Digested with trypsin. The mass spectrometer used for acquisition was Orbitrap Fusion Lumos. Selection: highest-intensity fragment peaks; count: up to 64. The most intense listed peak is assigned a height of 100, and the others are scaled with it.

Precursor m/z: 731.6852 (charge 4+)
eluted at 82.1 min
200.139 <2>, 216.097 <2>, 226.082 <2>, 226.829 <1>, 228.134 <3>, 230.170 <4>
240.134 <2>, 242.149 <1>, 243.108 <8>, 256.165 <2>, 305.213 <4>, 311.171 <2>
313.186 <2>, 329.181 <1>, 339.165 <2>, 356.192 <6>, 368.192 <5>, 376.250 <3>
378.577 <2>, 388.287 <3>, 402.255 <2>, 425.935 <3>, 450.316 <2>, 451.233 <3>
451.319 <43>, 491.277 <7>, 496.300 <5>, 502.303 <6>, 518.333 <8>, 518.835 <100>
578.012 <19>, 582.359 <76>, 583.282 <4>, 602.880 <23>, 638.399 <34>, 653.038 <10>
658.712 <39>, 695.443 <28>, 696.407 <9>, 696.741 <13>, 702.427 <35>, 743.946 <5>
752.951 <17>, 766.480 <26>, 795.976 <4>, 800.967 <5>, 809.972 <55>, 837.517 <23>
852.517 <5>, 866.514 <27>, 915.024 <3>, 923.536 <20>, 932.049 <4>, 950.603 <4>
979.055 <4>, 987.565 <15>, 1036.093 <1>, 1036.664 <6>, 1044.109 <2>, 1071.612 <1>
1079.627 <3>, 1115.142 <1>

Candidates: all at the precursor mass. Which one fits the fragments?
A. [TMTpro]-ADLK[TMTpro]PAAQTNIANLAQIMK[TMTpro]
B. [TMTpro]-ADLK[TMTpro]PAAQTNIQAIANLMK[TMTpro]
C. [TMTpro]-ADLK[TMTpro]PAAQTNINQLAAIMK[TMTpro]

Candidate C: [TMTpro]-ADLK[TMTpro]PAAQTNINQLAAIMK[TMTpro].

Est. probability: 0.99
Fragment matches: 200.139 internal-NI-CO | 216.097 internal-TN | 228.134 internal-NI | 240.134 internal-PAA | 242.149 internal-QL | 243.108 internal-NQ | 256.165 internal-LAA | 305.213 tag ion | 311.171 internal-TNI-H2O | 313.186 internal-QLA | 329.181 internal-TNI | 356.192 internal-INQ | 368.192 internal-PAAQ | 376.250 b1 | 451.319 y1 | 491.277 b2 | 518.835 b4^2+ | 582.359 y2 | 583.282 internal-PAAQTN | 602.880 b6^2+ | 638.399 b7^2+ | 695.443 y3 | 702.427 b8^2+ | 743.946 b9-H2O^2+ | 752.951 b9^2+ | 766.480 y4 | 800.967 b10-H2O^2+ | 809.972 b10^2+ | 837.517 y5 | 866.514 b11^2+ | 915.024 b12-NH3^2+ | 923.536 b12^2+ | 950.603 y6 | 979.055 b13-NH3^2+ | 987.565 b13^2+ | 1036.664 b4 | 1044.109 b14^2+ | 1079.627 b15^2+ | 1115.142 b16^2+